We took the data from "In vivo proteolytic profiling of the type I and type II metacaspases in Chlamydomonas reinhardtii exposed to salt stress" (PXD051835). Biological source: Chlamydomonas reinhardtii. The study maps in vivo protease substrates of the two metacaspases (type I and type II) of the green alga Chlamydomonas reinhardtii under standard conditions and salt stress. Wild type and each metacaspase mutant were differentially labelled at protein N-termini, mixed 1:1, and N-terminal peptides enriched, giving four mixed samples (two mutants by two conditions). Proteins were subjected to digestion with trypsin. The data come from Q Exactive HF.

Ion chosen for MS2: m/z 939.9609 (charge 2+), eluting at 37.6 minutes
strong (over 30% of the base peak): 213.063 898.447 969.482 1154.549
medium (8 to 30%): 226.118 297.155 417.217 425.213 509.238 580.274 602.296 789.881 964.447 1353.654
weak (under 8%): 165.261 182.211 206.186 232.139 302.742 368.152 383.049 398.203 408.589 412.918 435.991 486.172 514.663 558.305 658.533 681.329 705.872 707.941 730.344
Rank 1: QTAPQAQGQAPAQGQGQGR
Conf.: almost certain
Mods: none | Chemical formula: C75H123N29O28 | Bonds covered: 10 of 18 | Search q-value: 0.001 | From protein: GrpE protein homolog (CHLRE_14g632000v5, A0A2K3CYR7) | Protein positions: 264-282 | Protein's organism: Chlamydomonas reinhardtii | Residues whose order the peaks leave open: Q1-A3, A6-Q7, G8-Q9, P11-A12, G14-Q15, G16-Q17, G18-R19
Matched peaks: 226.118 PQ internal, 232.139 y2, 297.155 APQ internal, 398.203 b4, 417.217 y4, 425.213 PQAQ internal, 509.238 b5-NH3, 580.274 b6-NH3, 602.296 y6, 730.344 y7, 789.881 y16²⁺, 898.447 y9, 964.447 b10-NH3, 969.482 y10, 1154.549 y12, 1353.654 y14